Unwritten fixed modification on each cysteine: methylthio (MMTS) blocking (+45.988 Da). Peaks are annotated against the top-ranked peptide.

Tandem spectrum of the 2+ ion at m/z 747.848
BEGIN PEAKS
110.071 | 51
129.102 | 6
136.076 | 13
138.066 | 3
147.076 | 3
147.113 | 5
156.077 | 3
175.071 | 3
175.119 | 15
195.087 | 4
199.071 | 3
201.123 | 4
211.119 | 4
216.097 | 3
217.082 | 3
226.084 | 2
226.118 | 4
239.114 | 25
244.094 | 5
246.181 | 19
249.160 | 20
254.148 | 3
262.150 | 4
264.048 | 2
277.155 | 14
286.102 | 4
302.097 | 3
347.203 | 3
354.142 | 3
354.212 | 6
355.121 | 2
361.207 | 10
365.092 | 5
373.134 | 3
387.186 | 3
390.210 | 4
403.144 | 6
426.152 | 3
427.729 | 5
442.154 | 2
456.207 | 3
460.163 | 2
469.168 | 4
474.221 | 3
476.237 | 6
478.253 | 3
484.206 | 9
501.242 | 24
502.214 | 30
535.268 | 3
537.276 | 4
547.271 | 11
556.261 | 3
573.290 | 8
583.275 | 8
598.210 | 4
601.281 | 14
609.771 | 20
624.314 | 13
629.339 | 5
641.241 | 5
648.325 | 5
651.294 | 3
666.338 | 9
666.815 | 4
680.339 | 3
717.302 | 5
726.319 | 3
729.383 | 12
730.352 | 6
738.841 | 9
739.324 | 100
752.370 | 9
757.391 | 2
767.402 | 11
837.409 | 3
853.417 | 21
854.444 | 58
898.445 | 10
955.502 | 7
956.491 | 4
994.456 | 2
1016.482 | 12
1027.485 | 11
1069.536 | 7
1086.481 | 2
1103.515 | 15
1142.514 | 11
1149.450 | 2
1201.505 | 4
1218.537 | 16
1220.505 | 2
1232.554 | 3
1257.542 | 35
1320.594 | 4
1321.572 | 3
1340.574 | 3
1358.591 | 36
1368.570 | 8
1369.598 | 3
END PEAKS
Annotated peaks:
- 136.076: imm(Y)
- 175.119: y1
- 249.160: a2
- 277.155: b2
- 354.212: int(PQK)
- 426.152: b3
- 427.729: y7++
- 478.253: y8++
- 501.242: y4
- 535.268: y9++
- 609.771: y10++
- 629.339: y5
- 641.241: b5
- 680.339: int(PQKPND)
- 738.841: precursor-H2O++
- 739.324: precursor-NH3++
- 757.391: y6
- 854.444: y7
- 955.502: y8
- 994.456: b8
- 1069.536: y9
- 1201.505: y10-NH3
- 1218.537: y10
Candidate sequences:
1) YLCNTPQKPNDR | very high
Mods: only the fixed ones; Monoisotopic mass: 1493.6755 Da; Explained intensity: 37%; Cleavages seen: 8 of 11; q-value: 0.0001; Neutral mass: 1493.681 Da; Order not shown by the fragments: Y1-L2, P9-D11

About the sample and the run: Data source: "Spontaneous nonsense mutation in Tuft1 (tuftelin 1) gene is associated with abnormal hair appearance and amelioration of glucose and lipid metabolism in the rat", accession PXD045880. Source organism: Rattus norvegicus. Experimental condition: strain: BXH6 recombinant inbred; material: liver; genotype: Tuft1 nonsense mutant. Peptides were generated by digestion with trypsin. Fragment spectra were generated by HCD and measured on Orbitrap Exploris 480.